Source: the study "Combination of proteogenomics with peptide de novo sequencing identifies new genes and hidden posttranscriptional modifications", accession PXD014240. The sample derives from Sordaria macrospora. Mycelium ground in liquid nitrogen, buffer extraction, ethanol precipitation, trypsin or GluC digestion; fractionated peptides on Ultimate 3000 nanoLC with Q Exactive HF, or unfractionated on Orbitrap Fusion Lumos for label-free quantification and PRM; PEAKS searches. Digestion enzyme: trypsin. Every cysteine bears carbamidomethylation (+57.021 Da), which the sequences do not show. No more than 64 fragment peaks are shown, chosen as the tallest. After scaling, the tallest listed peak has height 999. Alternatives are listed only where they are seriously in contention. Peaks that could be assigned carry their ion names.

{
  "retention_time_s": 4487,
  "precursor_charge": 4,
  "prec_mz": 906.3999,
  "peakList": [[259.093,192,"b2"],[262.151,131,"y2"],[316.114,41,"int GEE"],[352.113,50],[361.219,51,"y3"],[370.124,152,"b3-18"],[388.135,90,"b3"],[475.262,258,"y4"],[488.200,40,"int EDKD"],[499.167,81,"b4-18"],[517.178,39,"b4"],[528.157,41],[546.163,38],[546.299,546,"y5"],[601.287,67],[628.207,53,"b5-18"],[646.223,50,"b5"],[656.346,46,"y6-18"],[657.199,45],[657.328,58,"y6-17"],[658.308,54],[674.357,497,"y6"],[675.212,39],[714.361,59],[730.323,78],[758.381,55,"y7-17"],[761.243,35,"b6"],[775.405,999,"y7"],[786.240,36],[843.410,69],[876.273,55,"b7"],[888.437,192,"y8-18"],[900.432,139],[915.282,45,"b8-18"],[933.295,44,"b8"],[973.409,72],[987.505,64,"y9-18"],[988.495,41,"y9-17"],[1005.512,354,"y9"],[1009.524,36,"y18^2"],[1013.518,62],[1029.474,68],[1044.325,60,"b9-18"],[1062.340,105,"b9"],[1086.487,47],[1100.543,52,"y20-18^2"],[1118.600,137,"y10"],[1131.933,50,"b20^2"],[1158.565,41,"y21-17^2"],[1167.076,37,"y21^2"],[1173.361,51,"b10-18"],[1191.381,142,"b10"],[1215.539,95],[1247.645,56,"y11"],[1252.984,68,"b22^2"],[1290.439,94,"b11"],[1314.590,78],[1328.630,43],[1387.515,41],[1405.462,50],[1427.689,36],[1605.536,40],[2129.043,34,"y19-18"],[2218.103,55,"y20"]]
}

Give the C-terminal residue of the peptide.
Arginine (R)

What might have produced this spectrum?
EEEEEDDGEEVDAEGIEDKDIELVMTQANVSR [confident, 99%]